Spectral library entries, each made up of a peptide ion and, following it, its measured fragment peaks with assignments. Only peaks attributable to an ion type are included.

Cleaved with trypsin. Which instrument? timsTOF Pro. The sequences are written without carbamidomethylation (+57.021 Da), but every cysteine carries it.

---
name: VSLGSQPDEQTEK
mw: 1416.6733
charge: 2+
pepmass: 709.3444
masses: [300.194, 377.204, 444.244, 470.185, 505.259, 554.295, 572.301, 650.800, 700.277, 731.324, 846.383, 957.421, 1061.465, 1118.491, 1231.576]
heights: [34, 57, 32, 73, 70, 33, 74, 52, 38, 31, 999, 229, 78, 412, 163]
label: ["b3", "y3", "b5", "int(QPDE)", "y4", "b6-H2O", "b6", "y12-H2O 2+", "int(PDEQTE)", "y6-H2O", "y7", "y8-NH3", "y9", "y10", "y11"]
Match confidence: very high

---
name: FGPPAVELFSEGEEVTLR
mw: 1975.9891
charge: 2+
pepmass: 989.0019
masses: [365.217, 470.236, 541.313, 569.308, 670.357, 698.354, 811.441, 932.469, 958.503, 1019.501, 1166.568, 1174.570, 1279.648, 1360.634, 1408.690, 1507.766, 1772.902, 1829.933, 1976.995]
heights: [12, 10, 14, 27, 21, 32, 71, 35, 69, 113, 88, 12, 37, 11, 50, 20, 421, 47, 999]
label: ["int(PPAV)", "b5", "a6", "b6", "a7", "b7", "b8", "y8", "b9", "y9", "y10", "b11", "y11", "b13", "y12", "y13", "y16", "y17", "prec"]
Match confidence: very high

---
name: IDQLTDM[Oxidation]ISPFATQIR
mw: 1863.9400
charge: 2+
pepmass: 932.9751
masses: [357.179, 364.117, 416.267, 453.239, 470.256, 517.303, 571.312, 588.347, 686.331, 816.347, 818.929, 832.468, 833.370, 901.480, 919.496, 946.448, 1015.492, 1032.581, 1277.592, 1294.648, 1864.948]
heights: [115, 75, 69, 92, 124, 68, 118, 175, 194, 55, 62, 999, 130, 216, 899, 165, 124, 124, 57, 210, 576]
label: ["b3", "int(TDM[Oxidation])", "y3", "b4-NH3", "b4", "y4", "b5", "y5", "b6", "b7-NH3", "y14 2+", "y7", "b7", "y8-H2O", "y8", "b8", "b9-H2O", "y9", "b11", "y11", "prec"]
Match confidence: very high

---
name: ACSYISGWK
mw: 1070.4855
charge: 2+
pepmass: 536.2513
masses: [232.077, 258.145, 331.143, 333.193, 364.186, 390.212, 393.126, 411.130, 411.708, 459.237, 477.245, 491.729, 590.331, 735.380, 753.392, 822.409, 840.426]
heights: [52, 52, 48, 116, 94, 472, 357, 178, 66, 64, 996, 54, 612, 85, 632, 69, 999]
label: ["b2", "int(ISG)", "int(SGW)", "y2", "int(SYI)", "y3", "int(CSY-H2O)", "int(CSY)", "y7-H2O 2+", "y4-H2O", "y4", "y8-H2O 2+", "y5", "y6-H2O", "y6", "y7-H2O", "y7"]
Match confidence: very high